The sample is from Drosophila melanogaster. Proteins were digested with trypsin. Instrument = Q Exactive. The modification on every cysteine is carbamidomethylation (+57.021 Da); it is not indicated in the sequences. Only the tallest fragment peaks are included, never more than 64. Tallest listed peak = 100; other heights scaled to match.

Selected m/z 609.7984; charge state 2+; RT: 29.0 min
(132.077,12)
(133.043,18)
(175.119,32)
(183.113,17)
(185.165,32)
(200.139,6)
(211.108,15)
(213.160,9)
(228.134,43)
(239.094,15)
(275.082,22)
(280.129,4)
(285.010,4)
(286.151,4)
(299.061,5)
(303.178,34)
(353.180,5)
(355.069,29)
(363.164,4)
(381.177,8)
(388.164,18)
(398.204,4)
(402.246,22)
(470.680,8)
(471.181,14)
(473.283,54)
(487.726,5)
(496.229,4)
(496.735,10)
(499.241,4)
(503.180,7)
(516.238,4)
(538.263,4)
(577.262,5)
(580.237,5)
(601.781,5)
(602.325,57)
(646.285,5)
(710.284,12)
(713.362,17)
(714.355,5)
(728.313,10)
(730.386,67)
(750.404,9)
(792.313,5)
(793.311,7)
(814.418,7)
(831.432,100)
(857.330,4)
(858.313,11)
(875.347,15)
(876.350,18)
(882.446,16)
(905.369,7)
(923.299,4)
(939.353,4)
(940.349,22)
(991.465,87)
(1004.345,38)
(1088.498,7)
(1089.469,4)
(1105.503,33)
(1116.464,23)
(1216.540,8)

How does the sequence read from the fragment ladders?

Since the precursor at m/z 609.7984 has charge 2+, its neutral mass is 1217.582 Da.

Stepping through the y ions from the C-terminus, beginning from water plus a proton (19.018):
y1 175.119: +156.101 = R
y2 303.178: +128.059 = Q
y3 402.246: +99.068 = V
y4 473.283: +71.037 = A
y5 602.325: +129.042 = E
y6 730.386: +128.061 = Q
y7 831.432: +101.046 = T
y8 991.465: +160.033 = C(+57.02)
y9 1105.503: +114.038 = N
Beyond the last y ion, up to the whole peptide (MH+): 113.09 = L/I

Reading the b ions from the N-terminus, with a proton (1.007) as the start:
b2 228.134: +227.127 = a mass that would fit A + R, or L/I + N, or Q + V
b3 388.164: +160.030 = C(+57.02)

Peptide: INCTQEAVQR | calculated mass: 1217.582 Da. The ladders do not distinguish L from I.

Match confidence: 99%
Assigned peaks: y1 (175.119), y2 (303.178), y3 (402.246), y4 (473.283), y5 (602.325), y6 (730.386), y7 (831.432), y8 (991.465), y9 (1105.503), b2 (228.134), b3 (388.164), y2-NH3 (286.151), y6-NH3 (713.362), y8-NH3(2+) (487.726), b2-NH3 (211.108), a2 (200.139), NC internal (275.082), C(cam) immonium (133.043)